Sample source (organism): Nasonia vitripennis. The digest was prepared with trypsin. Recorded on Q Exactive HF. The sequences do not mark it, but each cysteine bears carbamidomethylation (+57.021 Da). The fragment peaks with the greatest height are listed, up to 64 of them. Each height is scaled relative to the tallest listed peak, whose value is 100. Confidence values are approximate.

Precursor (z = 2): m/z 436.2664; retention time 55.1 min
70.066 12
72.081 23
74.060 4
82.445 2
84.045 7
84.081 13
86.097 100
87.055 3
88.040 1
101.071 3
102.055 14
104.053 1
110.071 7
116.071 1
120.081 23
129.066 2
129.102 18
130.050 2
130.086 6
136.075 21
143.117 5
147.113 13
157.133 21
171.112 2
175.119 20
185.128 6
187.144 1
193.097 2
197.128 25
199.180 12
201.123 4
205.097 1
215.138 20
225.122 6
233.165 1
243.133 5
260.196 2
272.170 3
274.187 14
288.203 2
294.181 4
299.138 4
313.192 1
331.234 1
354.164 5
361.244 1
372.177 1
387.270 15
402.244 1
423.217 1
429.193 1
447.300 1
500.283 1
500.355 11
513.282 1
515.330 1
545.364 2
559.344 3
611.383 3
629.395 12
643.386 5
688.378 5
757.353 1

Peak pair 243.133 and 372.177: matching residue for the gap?
gap=129.044; residue=glutamate (E); residue mass=129.043

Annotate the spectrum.
ion	m/z
imm. V	72.081
imm. E-H2O	84.045
imm. L/I	86.097
a1	102.055
y1	175.119
a2	215.138
b2-H2O	225.122
b2	243.133
y2	274.187
b3-H2O	354.164
b3	372.177
y3	387.270
y4	500.355
y5-H2O	611.383
y5	629.395

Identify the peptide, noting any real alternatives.
1. EIELIVR [99%]